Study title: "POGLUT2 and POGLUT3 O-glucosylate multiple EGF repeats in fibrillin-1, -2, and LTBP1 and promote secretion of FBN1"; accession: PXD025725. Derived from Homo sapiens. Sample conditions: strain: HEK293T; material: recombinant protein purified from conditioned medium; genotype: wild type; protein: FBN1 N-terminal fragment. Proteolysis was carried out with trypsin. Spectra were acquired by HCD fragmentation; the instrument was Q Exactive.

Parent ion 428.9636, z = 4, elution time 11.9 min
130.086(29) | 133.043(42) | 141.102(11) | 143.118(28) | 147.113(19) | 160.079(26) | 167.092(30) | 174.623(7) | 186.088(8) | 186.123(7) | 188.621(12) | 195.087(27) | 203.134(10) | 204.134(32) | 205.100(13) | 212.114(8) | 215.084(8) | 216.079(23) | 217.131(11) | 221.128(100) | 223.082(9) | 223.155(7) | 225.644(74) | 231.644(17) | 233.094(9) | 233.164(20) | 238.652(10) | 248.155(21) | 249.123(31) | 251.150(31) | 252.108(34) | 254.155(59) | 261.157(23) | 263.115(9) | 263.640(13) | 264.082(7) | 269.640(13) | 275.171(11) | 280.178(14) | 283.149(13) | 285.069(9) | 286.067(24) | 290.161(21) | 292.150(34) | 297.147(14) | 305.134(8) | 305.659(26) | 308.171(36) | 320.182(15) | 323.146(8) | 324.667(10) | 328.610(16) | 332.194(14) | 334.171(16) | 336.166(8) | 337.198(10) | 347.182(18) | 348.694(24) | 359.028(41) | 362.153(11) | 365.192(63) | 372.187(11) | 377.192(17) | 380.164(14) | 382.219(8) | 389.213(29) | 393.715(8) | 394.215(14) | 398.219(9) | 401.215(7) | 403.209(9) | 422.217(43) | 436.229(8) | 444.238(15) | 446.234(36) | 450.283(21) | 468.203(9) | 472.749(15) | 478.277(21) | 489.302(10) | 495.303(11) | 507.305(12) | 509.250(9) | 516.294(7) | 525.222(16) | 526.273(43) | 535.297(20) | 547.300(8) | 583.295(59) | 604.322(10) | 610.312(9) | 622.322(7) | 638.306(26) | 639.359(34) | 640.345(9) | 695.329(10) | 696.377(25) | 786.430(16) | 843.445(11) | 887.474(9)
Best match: [Carbamidomethyl]-GLHGIC[Carbamidomethyl]MTFLHNAGK 0.45; GLH[Carbamidomethyl]GIC[Carbamidomethyl]MTFLHNAGK 0.15; GLHGIC[Carbamidomethyl]M[Carbamidomethyl]TFLHNAGK 0.10
Fragment annotation under the best match: 130.086 y1-17, 133.043 immonium C(cam), 147.113 y1, 186.123 y2-18, 204.134 y2, 263.640 y5^2, 275.171 y3, 308.171 int. LHG, 320.182 y6^2, 323.146 int. HNA, 337.198 a3, 347.182 b3-18, 362.153 int. MTF-18, 365.192 b3, 372.187 y4-17, 380.164 int. MTF, 389.213 y4, 393.715 y7^2, 398.219 int. FLH, 422.217 b4, 436.229 int. LHNA, 444.238 y8^2, 468.203 int. HGIC[Carbamidomethyl], 507.305 a5, 509.250 y5-17, 526.273 y5, 535.297 b5, 639.359 y6, 695.329 b6, 786.430 y7, 887.474 y8